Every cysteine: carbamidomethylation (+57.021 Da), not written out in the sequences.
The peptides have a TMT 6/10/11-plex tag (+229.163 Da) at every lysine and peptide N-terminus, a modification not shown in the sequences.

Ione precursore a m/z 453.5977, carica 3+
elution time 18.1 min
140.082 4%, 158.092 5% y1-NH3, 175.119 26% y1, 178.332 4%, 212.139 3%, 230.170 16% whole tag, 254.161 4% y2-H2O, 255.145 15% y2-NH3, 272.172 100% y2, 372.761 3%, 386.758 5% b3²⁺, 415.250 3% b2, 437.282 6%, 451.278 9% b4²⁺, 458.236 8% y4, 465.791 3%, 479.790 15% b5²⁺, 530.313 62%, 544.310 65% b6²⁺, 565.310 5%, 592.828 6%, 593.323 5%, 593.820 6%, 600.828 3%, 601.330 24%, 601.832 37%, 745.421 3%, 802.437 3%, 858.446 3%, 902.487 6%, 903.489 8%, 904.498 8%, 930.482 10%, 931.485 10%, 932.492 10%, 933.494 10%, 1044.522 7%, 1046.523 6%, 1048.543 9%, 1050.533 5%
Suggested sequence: GQKEGEPR 0.99
Theoretical neutral mass: 1357.7720 Da; Cleavages seen: 6 of 7; Protein match: Plastin-3 (PLS3, P13797); Precursor neutral mass: 1357.771 Da

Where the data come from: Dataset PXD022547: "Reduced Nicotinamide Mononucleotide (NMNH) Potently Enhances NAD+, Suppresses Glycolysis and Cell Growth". Sample origin: Homo sapiens. Experimental condition: material: cultured cells. The enzyme used for digestion was trypsin. Mass spectrometer: Orbitrap Fusion Lumos. Fragmentation method: HCD.